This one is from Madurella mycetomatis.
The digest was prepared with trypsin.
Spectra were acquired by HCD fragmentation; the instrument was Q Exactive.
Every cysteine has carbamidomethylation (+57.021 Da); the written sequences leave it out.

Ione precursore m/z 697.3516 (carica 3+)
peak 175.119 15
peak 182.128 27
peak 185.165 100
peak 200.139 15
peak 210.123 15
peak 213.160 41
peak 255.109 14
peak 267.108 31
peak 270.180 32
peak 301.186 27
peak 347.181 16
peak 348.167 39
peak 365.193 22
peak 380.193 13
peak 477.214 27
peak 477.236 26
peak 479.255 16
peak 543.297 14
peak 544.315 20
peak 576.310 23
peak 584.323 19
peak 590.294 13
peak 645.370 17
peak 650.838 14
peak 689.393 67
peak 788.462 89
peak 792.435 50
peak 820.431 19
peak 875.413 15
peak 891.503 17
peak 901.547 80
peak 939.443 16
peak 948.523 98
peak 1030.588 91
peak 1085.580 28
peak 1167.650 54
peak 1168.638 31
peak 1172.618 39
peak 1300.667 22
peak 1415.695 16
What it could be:
1. VLGAGNYDGASHGVFTSRPGK	99%
Molecular formula: C91H140N28O29
Matched intensity: 43%
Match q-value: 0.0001
Observed mass: 2089.033 Da
Interpreted peaks:
- 185.165: a2
- 948.523: y9
- 792.435: y7
- 213.160: b2
- 1172.618: y11
- 270.180: b3
- 1085.580: y10
- 301.186: y3
- 1300.667: y13
- 544.315: y5
- 891.503: y8
- 645.370: y6
- 939.443: y19^2
- 1415.695: y14
- 875.413: y17^2
- 650.838: y13^2
- 543.297: y10^2